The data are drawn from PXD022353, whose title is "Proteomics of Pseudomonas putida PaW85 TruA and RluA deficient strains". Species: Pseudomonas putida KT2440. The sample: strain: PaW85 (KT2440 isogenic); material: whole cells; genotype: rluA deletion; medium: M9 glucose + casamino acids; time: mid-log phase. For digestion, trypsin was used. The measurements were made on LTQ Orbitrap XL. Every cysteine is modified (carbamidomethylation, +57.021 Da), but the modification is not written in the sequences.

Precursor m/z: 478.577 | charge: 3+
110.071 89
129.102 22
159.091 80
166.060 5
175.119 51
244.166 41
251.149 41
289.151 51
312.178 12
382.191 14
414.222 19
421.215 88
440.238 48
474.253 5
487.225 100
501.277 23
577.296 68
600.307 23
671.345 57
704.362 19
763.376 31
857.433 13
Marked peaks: {"175.119": "y1+", "312.178": "y2+", "440.238": "y3+", "577.296": "y4+", "289.151": "y4++", "763.376": "y5+", "382.191": "y5++", "474.253": "y7++", "487.225": "b5+", "600.307": "b6+", "671.345": "b7+", "857.433": "b8+", "110.071": "immonium H", "159.091": "immonium W"}
Proposed peptide: RTGGDIAWHQHR
Certainty: very strong, 99%
Modified residues: none
Molecular formula: C61H92N24O17
Calculated monoisotopic mass: 1432.7072 Da
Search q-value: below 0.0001
Protein: Acetyl-coenzyme A synthetase 1 (acsA1, Q88EH6)
Observed mass: 1432.709 Da